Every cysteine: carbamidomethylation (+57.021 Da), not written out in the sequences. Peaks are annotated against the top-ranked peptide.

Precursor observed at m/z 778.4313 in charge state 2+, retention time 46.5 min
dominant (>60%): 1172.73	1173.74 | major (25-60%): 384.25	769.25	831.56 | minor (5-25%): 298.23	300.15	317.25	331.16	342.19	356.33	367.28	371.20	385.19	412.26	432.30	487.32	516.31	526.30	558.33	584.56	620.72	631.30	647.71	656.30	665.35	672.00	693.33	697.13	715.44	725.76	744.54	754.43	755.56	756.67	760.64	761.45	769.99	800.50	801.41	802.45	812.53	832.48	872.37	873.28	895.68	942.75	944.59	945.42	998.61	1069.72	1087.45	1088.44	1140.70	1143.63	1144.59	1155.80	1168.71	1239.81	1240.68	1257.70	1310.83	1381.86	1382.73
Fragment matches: y(3) (317.25) | y(5) (487.32) | y(6) (558.33) | y(7) (744.54) | y(8) (831.56) | y(9) (944.59) | y(11) (1172.73) | b(4) (384.25) | b(8) (812.53) | b(9) (998.61) | b(10) (1069.72) | b(11) (1168.71) | b(12) (1239.81) | b(14) (1381.86) | y(11)-NH3 (1155.80) | b(4)-NH3 (367.28) | a(4) (356.33) | a(11) (1140.70) | parent-H2O(2+) (769.25) | b(4) isotope (385.19) | y(8) isotope (832.48) | y(11) isotope (1173.74) | b(12) isotope (1240.68) | b(14) isotope (1382.73)
Sequences that fit: {"VAGRPMLSWAVAAAR": "very high"}
Mods: none
Formula: C69H114N22O17S
Precursor error: +1.8 ppm
Cleavages seen: 9 of 14
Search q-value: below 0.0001
Organism: Cutibacterium granulosum

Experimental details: The biological source of the sample is Cutibacterium granulosum DSM 20700. Enzyme: trypsin. The instrument was Orbitrap Fusion Lumos, and the fragmentation method was CID. Low-resolution MS/MS; allow 0.5 m/z on fragment masses.